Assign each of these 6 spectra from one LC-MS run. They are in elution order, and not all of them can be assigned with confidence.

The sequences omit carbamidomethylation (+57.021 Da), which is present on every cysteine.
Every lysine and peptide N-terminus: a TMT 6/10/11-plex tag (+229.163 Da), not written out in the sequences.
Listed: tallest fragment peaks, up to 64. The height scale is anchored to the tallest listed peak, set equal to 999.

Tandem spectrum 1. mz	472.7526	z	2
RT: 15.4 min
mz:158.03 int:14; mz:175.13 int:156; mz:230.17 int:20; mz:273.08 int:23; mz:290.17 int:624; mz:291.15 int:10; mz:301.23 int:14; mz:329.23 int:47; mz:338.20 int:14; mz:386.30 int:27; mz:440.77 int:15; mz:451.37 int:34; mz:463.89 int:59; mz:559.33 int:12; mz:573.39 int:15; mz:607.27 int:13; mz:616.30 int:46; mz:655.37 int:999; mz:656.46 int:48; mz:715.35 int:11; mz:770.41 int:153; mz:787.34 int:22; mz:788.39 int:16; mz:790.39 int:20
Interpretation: VGPGDDR
Estimated probability: 80%
Also possible: another sequence or form - 20%
Explained peaks:
mz:158.03 int:14 <none>; mz:175.13 int:156 <y1>; mz:230.17 int:20 <none>; mz:273.08 int:23 <y2-NH3>; mz:290.17 int:624 <y2>; mz:291.15 int:10 <none>; mz:301.23 int:14 <a1>; mz:329.23 int:47 <b1>; mz:338.20 int:14 <none>; mz:386.30 int:27 <b2>; mz:440.77 int:15 <none>; mz:451.37 int:34 <none>; mz:463.89 int:59 <precursor-H2O(2+)>; mz:559.33 int:12 <none>; mz:573.39 int:15 <none>; mz:607.27 int:13 <none>; mz:616.30 int:46 <y6>; mz:655.37 int:999 <b5>; mz:656.46 int:48 <b5 13C>; mz:715.35 int:11 <none>; mz:770.41 int:153 <b6>; mz:787.34 int:22 <none>; mz:788.39 int:16 <none>; mz:790.39 int:20 <none>

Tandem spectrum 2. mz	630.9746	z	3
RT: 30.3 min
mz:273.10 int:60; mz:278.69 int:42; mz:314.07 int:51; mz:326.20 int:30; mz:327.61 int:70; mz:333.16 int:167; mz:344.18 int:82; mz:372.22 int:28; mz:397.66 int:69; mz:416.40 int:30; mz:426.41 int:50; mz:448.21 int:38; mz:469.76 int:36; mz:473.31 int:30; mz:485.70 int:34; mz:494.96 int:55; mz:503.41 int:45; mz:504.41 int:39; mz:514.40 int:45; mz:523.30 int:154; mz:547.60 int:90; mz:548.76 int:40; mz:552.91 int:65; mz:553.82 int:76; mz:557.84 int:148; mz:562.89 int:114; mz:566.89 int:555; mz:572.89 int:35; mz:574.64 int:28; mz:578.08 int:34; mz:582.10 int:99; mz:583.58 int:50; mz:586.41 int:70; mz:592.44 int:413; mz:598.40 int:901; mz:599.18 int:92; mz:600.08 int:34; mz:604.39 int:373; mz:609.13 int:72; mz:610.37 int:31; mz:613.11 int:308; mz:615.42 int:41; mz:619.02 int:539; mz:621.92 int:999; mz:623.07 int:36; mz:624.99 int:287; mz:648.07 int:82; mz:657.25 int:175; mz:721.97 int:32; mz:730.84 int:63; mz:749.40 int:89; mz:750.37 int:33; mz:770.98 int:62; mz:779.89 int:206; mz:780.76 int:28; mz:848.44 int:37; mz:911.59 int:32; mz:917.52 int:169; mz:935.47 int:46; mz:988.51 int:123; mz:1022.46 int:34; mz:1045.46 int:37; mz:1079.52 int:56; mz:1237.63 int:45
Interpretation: S[Phospho]RTASGSSVTSLDGTR
Estimated probability: 80%
Also possible: SRT[Phospho]ASGSSVTSLDGTR - 15%
These differ only in where the modification sits.
Explained peaks under the best match:
mz:273.10 int:60 <none>; mz:278.69 int:42 <b3-H3PO4(2+)>; mz:314.07 int:51 <none>; mz:326.20 int:30 <none>; mz:327.61 int:70 <none>; mz:333.16 int:167 <y3>; mz:344.18 int:82 <none>; mz:372.22 int:28 <none>; mz:397.66 int:69 <none>; mz:416.40 int:30 <none>; mz:426.41 int:50 <none>; mz:448.21 int:38 <y4>; mz:469.76 int:36 <none>; mz:473.31 int:30 <b8-H3PO4(2+)>; mz:485.70 int:34 <none>; mz:494.96 int:55 <none>; mz:503.41 int:45 <none>; mz:504.41 int:39 <none>; mz:514.40 int:45 <none>; mz:523.30 int:154 <none>; mz:547.60 int:90 <none>; mz:548.76 int:40 <none>; mz:552.91 int:65 <none>; mz:553.82 int:76 <none>; mz:557.84 int:148 <none>; mz:562.89 int:114 <b9-H2O(2+)>; mz:566.89 int:555 <none>; mz:572.89 int:35 <none>; mz:574.64 int:28 <none>; mz:578.08 int:34 <none>; mz:582.10 int:99 <none>; mz:583.58 int:50 <none>; mz:586.41 int:70 <none>; mz:592.44 int:413 <none>; mz:598.40 int:901 <precursor-H3PO4(3+)>; mz:599.18 int:92 <none>; mz:600.08 int:34 <none>; mz:604.39 int:373 <none>; mz:609.13 int:72 <none>; mz:610.37 int:31 <none>; mz:613.11 int:308 <none>; mz:615.42 int:41 <none>; mz:619.02 int:539 <y13(2+)>; mz:621.92 int:999 <b10(2+)>; mz:623.07 int:36 <none>; mz:624.99 int:287 <precursor-H2O(3+)>; mz:648.07 int:82 <y6>; mz:657.25 int:175 <b11-NH3(2+) or b11-H2O(2+)>; mz:721.97 int:32 <none>; mz:730.84 int:63 <b13-H3PO4(2+)>; mz:749.40 int:89 <y7>; mz:750.37 int:33 <y7 13C>; mz:770.98 int:62 <none>; mz:779.89 int:206 <b13(2+)>; mz:780.76 int:28 <none>; mz:848.44 int:37 <y8>; mz:911.59 int:32 <none>; mz:917.52 int:169 <y9-H2O>; mz:935.47 int:46 <y9>; mz:988.51 int:123 <none>; mz:1022.46 int:34 <y10>; mz:1045.46 int:37 <none>; mz:1079.52 int:56 <y11>; mz:1237.63 int:45 <y13>

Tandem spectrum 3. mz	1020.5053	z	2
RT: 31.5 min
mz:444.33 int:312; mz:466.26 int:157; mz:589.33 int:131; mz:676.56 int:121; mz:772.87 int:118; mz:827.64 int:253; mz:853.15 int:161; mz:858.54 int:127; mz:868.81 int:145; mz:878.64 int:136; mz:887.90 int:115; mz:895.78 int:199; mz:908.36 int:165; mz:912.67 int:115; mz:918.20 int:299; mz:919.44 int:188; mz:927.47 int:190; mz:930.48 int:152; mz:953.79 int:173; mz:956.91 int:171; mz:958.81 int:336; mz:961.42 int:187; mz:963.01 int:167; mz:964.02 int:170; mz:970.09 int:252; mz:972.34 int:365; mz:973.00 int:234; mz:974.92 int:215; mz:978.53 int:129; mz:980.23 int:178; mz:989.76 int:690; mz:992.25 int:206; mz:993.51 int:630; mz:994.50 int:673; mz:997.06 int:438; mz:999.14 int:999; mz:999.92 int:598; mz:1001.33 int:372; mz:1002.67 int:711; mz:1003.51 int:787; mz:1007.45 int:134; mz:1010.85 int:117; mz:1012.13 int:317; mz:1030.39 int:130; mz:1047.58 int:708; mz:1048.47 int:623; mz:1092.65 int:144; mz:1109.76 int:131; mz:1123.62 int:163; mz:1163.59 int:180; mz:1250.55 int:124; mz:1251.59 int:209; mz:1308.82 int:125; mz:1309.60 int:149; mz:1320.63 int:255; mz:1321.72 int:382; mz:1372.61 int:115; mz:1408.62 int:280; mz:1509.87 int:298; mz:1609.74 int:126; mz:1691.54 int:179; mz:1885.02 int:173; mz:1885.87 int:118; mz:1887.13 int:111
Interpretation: not identified

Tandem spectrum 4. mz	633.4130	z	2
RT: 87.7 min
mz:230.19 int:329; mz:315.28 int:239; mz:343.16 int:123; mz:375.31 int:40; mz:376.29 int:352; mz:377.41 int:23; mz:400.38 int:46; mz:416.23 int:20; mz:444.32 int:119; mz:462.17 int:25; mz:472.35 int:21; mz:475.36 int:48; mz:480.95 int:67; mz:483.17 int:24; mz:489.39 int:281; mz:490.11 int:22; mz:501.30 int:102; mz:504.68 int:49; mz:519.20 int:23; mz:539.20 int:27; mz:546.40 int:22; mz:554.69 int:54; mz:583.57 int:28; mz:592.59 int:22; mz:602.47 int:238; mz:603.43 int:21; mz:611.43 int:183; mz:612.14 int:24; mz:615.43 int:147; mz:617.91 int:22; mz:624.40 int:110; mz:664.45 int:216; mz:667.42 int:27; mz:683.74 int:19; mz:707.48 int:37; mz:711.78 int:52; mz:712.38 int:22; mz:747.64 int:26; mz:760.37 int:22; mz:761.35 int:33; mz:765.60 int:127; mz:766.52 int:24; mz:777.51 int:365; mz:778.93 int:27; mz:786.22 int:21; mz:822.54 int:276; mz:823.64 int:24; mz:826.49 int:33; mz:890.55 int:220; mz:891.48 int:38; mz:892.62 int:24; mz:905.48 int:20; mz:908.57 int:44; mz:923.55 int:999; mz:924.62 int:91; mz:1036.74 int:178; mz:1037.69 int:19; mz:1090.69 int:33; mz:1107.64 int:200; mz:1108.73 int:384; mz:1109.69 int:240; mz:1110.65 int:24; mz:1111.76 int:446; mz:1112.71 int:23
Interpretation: ITGYIIK
Estimated probability: 90%
Also possible: none in contention
Theoretical neutral mass: 1264.8161 Da; Matched intensity: 56%; Bonds covered: 6 of 6; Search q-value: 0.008
Explained peaks:
mz:230.19 int:329 <none>; mz:315.28 int:239 <a1>; mz:343.16 int:123 <b1>; mz:375.31 int:40 <none>; mz:376.29 int:352 <y1>; mz:377.41 int:23 <y1 13C>; mz:400.38 int:46 <none>; mz:416.23 int:20 <a2>; mz:444.32 int:119 <b2>; mz:462.17 int:25 <none>; mz:472.35 int:21 <y2-NH3>; mz:475.36 int:48 <none>; mz:480.95 int:67 <none>; mz:483.17 int:24 <none>; mz:489.39 int:281 <y2>; mz:490.11 int:22 <none>; mz:501.30 int:102 <b3>; mz:504.68 int:49 <none>; mz:519.20 int:23 <none>; mz:539.20 int:27 <none>; mz:546.40 int:22 <none>; mz:554.69 int:54 <none>; mz:583.57 int:28 <none>; mz:592.59 int:22 <none>; mz:602.47 int:238 <y3>; mz:603.43 int:21 <y3 13C>; mz:611.43 int:183 <none>; mz:612.14 int:24 <none>; mz:615.43 int:147 <none>; mz:617.91 int:22 <none>; mz:624.40 int:110 <precursor-H2O(2+)>; mz:664.45 int:216 <b4>; mz:667.42 int:27 <none>; mz:683.74 int:19 <none>; mz:707.48 int:37 <none>; mz:711.78 int:52 <none>; mz:712.38 int:22 <none>; mz:747.64 int:26 <none>; mz:760.37 int:22 <none>; mz:761.35 int:33 <none>; mz:765.60 int:127 <y4>; mz:766.52 int:24 <y4 13C>; mz:777.51 int:365 <b5>; mz:778.93 int:27 <none>; mz:786.22 int:21 <none>; mz:822.54 int:276 <y5>; mz:823.64 int:24 <y5 13C>; mz:826.49 int:33 <none>; mz:890.55 int:220 <b6>; mz:891.48 int:38 <b6 13C>; mz:892.62 int:24 <none>; mz:905.48 int:20 <y6-H2O>; mz:908.57 int:44 <none>; mz:923.55 int:999 <y6>; mz:924.62 int:91 <y6 13C>; mz:1036.74 int:178 <none>; mz:1037.69 int:19 <none>; mz:1090.69 int:33 <none>; mz:1107.64 int:200 <none>; mz:1108.73 int:384 <none>; mz:1109.69 int:240 <none>; mz:1110.65 int:24 <none>; mz:1111.76 int:446 <none>; mz:1112.71 int:23 <none>

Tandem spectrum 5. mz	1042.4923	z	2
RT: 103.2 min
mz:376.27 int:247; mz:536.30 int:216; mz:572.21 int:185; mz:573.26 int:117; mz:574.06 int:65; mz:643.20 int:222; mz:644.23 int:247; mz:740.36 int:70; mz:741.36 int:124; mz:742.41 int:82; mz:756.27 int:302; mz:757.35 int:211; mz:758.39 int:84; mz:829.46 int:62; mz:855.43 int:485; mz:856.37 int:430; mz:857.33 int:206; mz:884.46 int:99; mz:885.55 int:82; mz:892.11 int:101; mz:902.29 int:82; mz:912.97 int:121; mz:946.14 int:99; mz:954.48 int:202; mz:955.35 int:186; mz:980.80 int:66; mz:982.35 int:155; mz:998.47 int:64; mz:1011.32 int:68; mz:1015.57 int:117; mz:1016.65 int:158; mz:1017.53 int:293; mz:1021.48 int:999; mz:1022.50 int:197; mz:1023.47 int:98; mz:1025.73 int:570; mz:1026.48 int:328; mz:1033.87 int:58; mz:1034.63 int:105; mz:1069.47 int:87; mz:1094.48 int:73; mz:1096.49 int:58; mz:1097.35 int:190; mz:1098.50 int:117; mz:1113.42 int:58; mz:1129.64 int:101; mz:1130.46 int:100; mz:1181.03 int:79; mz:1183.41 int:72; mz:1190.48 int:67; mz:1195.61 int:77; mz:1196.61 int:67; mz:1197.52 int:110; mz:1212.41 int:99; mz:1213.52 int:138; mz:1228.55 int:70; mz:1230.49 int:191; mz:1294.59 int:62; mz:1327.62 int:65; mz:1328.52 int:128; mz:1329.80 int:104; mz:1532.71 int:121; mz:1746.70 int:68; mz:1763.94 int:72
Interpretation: no confident match

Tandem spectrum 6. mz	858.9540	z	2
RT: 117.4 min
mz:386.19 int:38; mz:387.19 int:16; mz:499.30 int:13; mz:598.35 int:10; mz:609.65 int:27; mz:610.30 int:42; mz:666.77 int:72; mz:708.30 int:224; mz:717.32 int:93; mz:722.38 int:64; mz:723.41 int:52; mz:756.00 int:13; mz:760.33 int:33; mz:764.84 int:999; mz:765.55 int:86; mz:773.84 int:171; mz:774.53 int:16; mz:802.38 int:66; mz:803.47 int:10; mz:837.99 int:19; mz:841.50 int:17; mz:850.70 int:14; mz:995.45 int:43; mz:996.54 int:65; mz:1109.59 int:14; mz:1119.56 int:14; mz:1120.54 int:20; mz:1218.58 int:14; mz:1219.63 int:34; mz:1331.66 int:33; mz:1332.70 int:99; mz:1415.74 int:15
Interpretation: no peptide assigned

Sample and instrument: The sample analysed here came from Homo sapiens. Recorded for this sample: fraction: 5. The enzyme used for digestion was trypsin. Acquisition: CID on Orbitrap Fusion Lumos. MS2 resolution: low (0.5 m/z tolerance).